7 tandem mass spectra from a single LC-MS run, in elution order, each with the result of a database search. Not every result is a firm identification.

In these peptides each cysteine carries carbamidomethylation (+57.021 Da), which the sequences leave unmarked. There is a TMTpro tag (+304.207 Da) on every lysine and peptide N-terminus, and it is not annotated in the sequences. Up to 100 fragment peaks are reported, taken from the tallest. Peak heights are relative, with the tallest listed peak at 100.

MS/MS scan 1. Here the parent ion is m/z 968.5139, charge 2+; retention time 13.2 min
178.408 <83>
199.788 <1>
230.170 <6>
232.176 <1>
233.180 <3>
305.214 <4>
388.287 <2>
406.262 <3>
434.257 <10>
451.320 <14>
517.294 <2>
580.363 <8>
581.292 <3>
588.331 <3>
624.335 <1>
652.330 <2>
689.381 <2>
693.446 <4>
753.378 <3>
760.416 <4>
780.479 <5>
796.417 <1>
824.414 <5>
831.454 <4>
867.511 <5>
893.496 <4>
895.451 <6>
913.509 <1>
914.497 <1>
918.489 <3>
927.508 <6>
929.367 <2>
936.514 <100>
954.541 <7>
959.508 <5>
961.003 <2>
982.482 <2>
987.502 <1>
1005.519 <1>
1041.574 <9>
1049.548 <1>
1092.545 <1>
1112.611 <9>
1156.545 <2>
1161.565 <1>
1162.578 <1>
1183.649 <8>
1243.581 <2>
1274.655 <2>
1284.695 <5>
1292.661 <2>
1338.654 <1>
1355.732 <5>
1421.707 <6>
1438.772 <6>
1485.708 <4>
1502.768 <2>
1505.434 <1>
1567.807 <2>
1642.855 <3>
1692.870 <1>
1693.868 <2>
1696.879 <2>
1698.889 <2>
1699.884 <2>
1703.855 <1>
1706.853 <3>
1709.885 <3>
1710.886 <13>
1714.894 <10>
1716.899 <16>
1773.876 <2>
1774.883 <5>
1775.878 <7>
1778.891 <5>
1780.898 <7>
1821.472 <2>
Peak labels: 451.320 y1 | 580.363 y2 | 693.446 y3 | 780.479 y4 | 867.511 y5 | 954.541 y6 | 1041.574 y7 | 1112.611 y8 | 1183.649 y9 | 1284.695 y10 | 1355.732 y11 | 1502.768 y12 | 434.257 b1 | 581.292 b2 | 652.330 b3 | 753.378 b4 | 824.414 b5 | 895.451 b6 | 982.482 b7 | 1156.545 b9 | 1243.581 b10 | 1485.708 b12 | 1438.772 y12-CH4SO | 517.294 b2-CH4SO | 588.331 b3-CH4SO | 689.381 b4-CH4SO | 760.416 b5-CH4SO | 831.454 b6-CH4SO | 918.489 b7-CH4SO | 1005.519 b8-CH4SO | 1092.545 b9-CH4SO | 1292.661 b11-CH4SO | 1338.654 b11-H2O | 1421.707 b12-CH4SO | 406.262 a1 | 624.335 a3 | 796.417 a5 | 936.514 p-CH4SO²⁺ | 959.508 p-H2O²⁺ | 305.214 whole tag
Candidate: EM(ox)ATAASSSSLEK
Estimated confidence: confident
Not ruled out: nothing close
Monoisotopic mass: 1935.0116 Da
Precursor error: +0.8 ppm
Share of listed intensity explained: 56%
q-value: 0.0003
Termini: one end was not made by the enzyme
Residues the ladder does not order: none

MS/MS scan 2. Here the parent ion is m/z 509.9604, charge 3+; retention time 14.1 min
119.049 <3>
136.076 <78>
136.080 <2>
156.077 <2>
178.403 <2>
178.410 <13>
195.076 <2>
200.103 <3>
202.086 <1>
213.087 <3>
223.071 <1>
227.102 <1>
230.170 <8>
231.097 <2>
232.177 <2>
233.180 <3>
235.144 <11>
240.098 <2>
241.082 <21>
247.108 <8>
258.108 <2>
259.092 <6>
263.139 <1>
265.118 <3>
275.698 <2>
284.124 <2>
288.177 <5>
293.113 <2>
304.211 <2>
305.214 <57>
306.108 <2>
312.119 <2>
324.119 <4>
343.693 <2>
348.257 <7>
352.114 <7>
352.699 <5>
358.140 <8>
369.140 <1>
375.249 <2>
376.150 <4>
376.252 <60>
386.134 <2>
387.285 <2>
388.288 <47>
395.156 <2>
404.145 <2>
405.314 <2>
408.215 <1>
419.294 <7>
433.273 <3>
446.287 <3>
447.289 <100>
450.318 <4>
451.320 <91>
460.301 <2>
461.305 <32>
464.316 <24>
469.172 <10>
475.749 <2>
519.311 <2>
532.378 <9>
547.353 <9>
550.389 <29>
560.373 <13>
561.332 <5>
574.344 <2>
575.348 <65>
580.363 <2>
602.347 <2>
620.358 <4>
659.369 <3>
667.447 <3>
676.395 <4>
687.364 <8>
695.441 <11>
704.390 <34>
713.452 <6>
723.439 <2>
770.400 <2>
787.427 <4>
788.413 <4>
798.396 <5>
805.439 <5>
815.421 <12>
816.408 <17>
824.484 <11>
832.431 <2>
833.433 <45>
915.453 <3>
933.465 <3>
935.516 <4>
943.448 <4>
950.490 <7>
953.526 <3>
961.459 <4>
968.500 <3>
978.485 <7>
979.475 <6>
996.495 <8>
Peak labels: 451.320 y1 | 550.389 y2 | 275.698 y2²⁺ | 713.452 y3 | 824.484 y4 | 953.526 y5 | 376.252 b1 | 447.289 b2 | 575.348 b3 | 704.390 b4 | 815.421 b5 | 978.485 b6 | 532.378 y2-H2O | 695.441 y3-H2O | 935.516 y5-H2O | 687.364 b4-NH3 | 798.396 b5-NH3 | 961.459 b6-NH3 | 348.257 a1 | 419.294 a2 | 547.353 a3 | 676.395 a4 | 787.427 a5 | 950.490 a6 | 200.103 internal AQ | 213.087 internal EE(-h2o)-CO | 223.071 internal EE(-h2o)-H2O | 235.144 internal YV-CO | 240.098 internal QE-H2O | 241.082 internal EE(-h2o) | 258.108 internal QE | 263.139 internal YV | 369.140 internal QEE(-h2o) | 386.134 internal EE(-h2o)Y-H2O | 404.145 internal EE(-h2o)Y | 136.076 imm(Y) | 305.214 whole tag
Candidate: AAQEE(-h2o)YVK
Estimated confidence: fairly confident
Not ruled out: nothing close
Monoisotopic mass: 1526.8590 Da
Precursor error: +0.2 ppm
Share of listed intensity explained: 65%
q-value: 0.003
Residues the ladder does not order: none

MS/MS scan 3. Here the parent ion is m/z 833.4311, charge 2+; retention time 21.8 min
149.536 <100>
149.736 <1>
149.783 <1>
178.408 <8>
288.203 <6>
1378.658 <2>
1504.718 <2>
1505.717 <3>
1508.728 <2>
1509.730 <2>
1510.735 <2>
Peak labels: 288.203 y2 | 1378.658 b11
Candidate: ACIGGTNVGEDIR
Estimated confidence: tentative
Not ruled out: nothing close

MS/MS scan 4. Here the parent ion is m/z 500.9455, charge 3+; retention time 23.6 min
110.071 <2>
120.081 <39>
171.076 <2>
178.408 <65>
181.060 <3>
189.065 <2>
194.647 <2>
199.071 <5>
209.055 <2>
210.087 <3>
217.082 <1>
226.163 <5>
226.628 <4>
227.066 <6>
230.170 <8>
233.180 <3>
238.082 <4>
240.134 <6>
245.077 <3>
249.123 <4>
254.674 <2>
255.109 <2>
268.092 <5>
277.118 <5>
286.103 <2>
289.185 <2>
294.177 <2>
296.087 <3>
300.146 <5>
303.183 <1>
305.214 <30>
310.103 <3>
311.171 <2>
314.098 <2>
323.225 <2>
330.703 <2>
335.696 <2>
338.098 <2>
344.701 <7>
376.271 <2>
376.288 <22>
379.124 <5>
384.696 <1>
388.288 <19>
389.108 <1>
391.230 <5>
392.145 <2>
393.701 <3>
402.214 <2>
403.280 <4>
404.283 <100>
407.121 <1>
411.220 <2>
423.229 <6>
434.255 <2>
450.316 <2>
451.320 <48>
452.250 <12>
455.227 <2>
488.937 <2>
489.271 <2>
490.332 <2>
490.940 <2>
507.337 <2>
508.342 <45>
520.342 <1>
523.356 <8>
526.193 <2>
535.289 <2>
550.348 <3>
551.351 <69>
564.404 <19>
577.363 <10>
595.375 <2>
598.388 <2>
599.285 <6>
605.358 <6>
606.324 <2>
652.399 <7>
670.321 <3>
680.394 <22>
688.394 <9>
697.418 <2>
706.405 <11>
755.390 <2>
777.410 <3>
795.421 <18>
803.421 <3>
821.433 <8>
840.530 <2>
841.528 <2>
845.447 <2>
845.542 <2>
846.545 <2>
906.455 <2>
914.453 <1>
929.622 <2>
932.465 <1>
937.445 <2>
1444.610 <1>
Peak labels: 451.320 y1 | 226.163 y1²⁺ | 508.342 y2 | 254.674 y2²⁺ | 595.375 y3 | 706.405 y4 | 821.433 y5 | 411.220 y5²⁺ | 404.283 b1 | 551.351 b2 | 680.394 b3 | 795.421 b4 | 906.455 b5 | 490.332 y2-H2O | 577.363 y3-H2O | 289.185 y3-H2O²⁺ | 688.394 y4-H2O | 344.701 y4-H2O²⁺ | 803.421 y5-H2O | 402.214 y5-H2O²⁺ | 932.465 y6-H2O | 777.410 b4-H2O | 376.288 a1 | 523.356 a2 | 652.399 a3 | 171.076 internal E(-h2o)S-CO | 181.060 internal E(-h2o)S-H2O | 199.071 internal E(-h2o)S | 209.055 internal DE(-h2o)-H2O | 217.082 internal ED-CO | 227.066 internal DE(-h2o) | 245.077 internal ED | 249.123 internal FE-CO | 277.118 internal FE | 296.087 internal DE(-h2o)S-H2O | 314.098 internal DE(-h2o)S | 392.145 internal FED | 120.081 imm(F) | 305.214 whole tag
Candidate: VFEDE(-h2o)SGK
Estimated confidence: leaning
Not ruled out: VFEDES(-h2o)GK (doubtful)
Localization is not certain.

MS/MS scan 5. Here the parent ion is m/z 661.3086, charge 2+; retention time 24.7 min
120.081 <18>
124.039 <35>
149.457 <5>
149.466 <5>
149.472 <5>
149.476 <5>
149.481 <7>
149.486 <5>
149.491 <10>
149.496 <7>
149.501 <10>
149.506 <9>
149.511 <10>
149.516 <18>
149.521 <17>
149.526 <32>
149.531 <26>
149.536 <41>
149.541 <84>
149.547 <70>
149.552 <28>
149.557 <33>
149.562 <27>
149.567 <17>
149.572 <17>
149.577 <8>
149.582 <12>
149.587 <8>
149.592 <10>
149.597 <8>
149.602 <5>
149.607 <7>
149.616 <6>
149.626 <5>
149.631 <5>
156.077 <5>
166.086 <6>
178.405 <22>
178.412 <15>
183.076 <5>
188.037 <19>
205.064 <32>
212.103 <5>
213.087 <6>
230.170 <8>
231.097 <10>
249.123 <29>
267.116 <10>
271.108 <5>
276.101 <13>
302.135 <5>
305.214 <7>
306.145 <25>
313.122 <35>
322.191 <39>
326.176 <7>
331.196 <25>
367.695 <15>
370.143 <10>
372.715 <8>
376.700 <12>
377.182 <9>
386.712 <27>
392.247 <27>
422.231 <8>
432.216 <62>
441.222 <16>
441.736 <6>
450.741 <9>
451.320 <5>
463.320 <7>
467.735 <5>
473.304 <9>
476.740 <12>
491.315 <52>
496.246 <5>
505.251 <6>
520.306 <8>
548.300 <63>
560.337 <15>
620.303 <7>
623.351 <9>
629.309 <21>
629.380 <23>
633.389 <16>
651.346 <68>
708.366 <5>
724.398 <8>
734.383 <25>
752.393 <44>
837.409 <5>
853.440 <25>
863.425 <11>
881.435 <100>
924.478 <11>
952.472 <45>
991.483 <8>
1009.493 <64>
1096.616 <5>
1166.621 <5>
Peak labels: 166.086 y1 | 313.122 y2 | 370.143 y3 | 392.247 b1 | 491.315 b2 | 651.346 b3 | 752.393 b4 | 881.435 b5 | 952.472 b6 | 1009.493 b7 | 249.123 y2-CH4SO | 306.145 y3-CH4SO | 377.182 y4-CH4SO | 473.304 b2-H2O | 734.383 b4-H2O | 863.425 b5-H2O | 991.483 b7-H2O | 463.320 a2 | 623.351 a3 | 724.398 a4 | 853.440 a5 | 924.478 a6 | 629.309 p-CH4SO²⁺ | 276.101 internal AGM(ox) | 302.135 internal TEA | 120.081 imm(F) | 305.214 whole tag
Candidate: SVCTEAGM(ox)F
Estimated confidence: confident
Not ruled out: nothing close
Monoisotopic mass: 1320.6015 Da
Precursor error: +0.9 ppm
Share of listed intensity explained: 37%
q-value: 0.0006
Termini: one end was not made by the enzyme
Residues the ladder does not order: none

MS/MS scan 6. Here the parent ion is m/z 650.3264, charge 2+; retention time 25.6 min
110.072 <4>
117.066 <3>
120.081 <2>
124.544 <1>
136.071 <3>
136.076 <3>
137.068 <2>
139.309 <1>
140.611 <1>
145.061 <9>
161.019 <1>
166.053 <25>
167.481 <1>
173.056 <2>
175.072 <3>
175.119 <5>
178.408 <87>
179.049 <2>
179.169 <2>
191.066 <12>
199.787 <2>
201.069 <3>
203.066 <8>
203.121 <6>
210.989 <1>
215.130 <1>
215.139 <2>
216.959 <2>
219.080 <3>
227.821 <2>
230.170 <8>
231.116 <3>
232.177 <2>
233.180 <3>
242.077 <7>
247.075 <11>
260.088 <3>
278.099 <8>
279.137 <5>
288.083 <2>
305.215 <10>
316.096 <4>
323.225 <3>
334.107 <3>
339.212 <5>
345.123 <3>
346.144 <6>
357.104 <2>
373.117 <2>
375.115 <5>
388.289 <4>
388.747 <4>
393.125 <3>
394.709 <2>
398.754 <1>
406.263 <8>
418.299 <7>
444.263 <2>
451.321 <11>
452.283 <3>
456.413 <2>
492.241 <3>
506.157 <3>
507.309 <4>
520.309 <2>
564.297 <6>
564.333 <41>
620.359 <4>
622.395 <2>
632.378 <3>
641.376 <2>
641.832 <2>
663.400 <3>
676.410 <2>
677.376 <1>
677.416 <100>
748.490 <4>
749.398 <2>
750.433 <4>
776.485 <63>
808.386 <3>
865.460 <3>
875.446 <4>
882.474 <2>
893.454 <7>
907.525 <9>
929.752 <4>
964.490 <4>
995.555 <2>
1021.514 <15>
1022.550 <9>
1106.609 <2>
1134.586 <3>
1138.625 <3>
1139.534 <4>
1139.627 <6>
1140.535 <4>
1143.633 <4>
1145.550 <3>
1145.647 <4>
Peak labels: 191.066 y2 | 278.099 y3 | 393.125 y4 | 406.263 b1 | 507.309 b2 | 564.333 b3 | 677.416 b4 | 776.485 b5 | 907.525 b6 | 1022.550 b7 | 173.056 y2-H2O | 260.088 y3-H2O | 375.115 y4-H2O | 506.157 y5-H2O | 748.490 a5 | 316.096 internal MDS-H2O | 334.107 internal MDS | 346.144 internal VMD | 305.215 whole tag
Candidate: TTGIVMDSGD
Estimated confidence: confident
Not ruled out: nothing close
Monoisotopic mass: 1298.6349 Da
Precursor error: +2.6 ppm
Share of listed intensity explained: 43%
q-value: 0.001
Termini: one end was not made by the enzyme
Residues the ladder does not order: G9-D10

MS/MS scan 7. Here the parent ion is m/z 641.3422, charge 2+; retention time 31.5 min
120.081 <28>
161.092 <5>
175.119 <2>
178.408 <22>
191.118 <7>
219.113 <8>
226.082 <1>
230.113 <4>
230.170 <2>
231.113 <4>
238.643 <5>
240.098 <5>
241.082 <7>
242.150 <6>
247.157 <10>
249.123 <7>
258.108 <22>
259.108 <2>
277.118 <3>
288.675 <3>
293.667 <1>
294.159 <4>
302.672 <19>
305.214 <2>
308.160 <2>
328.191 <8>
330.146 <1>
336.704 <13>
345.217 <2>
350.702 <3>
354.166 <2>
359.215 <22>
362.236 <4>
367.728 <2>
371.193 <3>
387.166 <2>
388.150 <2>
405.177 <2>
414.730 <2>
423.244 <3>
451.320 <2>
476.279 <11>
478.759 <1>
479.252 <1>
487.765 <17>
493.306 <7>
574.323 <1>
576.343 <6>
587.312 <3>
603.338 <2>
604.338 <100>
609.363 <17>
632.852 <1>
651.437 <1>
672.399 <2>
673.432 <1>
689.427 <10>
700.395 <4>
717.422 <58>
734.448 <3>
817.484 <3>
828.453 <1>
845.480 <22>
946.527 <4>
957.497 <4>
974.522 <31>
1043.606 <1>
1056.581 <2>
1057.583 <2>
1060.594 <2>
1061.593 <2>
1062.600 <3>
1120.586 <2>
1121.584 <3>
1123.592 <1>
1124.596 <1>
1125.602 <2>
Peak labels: 161.092 y2 | 308.160 y3 | 362.236 b1 | 476.279 b2 | 604.338 b3 | 717.422 b4 | 845.480 b5 | 974.522 b6 | 1121.584 b7 | 587.312 b3-NH3 | 700.395 b4-NH3 | 828.453 b5-NH3 | 957.497 b6-NH3 | 576.343 a3 | 689.427 a4 | 817.484 a5 | 946.527 a6 | 191.118 internal FA-CO | 219.113 internal FA | 230.113 internal QE-CO | 240.098 internal QE-H2O | 242.150 internal QL | 249.123 internal EF-CO | 258.108 internal QE | 259.108 internal EF-H2O | 277.118 internal EF | 371.193 internal LQE | 387.166 internal QEF-H2O | 405.177 internal QEF | 120.081 imm(F) | 305.214 whole tag
Candidate: GNQLQEFAA
Estimated confidence: confident
Not ruled out: nothing close
Monoisotopic mass: 1280.6686 Da
Precursor error: +1.0 ppm
Share of listed intensity explained: 63%
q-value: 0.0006
Termini: one end was not made by the enzyme
Residues the ladder does not order: none

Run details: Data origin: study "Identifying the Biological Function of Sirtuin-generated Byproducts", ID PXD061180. Organism of origin: Homo sapiens. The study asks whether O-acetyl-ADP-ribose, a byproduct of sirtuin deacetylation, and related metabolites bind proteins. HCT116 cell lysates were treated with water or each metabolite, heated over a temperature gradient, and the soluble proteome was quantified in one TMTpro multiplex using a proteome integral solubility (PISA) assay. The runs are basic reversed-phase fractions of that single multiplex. Sample details: strain: HCT116; material: cell lysate; extract: soluble fraction after 48-58 °C heat gradient; multiplexed treatments: water control, O-acetyl-ADP-ribose, ADP-ribose, nicotinamide, NAD, AMP (1 mM each). The proteins underwent trypsin digestion. Instrument and fragmentation method: Orbitrap Fusion Lumos, HCD.